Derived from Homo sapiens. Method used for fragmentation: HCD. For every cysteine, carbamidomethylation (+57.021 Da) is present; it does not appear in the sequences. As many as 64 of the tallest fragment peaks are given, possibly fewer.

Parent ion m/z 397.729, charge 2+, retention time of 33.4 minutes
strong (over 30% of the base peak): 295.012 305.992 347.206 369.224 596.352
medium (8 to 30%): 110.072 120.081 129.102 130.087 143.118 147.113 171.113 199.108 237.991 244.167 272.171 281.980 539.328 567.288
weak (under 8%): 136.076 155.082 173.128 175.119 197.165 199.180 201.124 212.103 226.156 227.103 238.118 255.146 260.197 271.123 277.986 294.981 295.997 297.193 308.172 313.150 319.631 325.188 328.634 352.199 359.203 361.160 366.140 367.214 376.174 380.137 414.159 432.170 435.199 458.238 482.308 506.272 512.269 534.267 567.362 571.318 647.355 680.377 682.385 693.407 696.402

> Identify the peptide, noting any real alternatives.
TPGGLPPR
Conf.: near certain, 99%
Not ruled out: none found

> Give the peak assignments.
596.352 y6, 347.206 y7^2, 369.224 y3, 171.113 a2, 539.328 y5, 199.108 b2, 272.171 y2, 352.199 y3-NH3, 693.407 y7, 325.188 internal-PGGL, 175.119 y1, 212.103 internal-PGG, 313.150 b4, 482.308 y4, 255.146 y2-NH3, 238.118 b3-H2O

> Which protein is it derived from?
Cleavage stimulation factor subunit 2 tau variant (CSTF2T, Q9H0L4), residues 320 to 327.

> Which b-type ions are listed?
b2 and b4.

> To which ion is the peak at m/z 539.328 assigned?
Ion: y5. m/z: 539.328. Corresponds to the last 5 residues (GLPPR), charge 1+.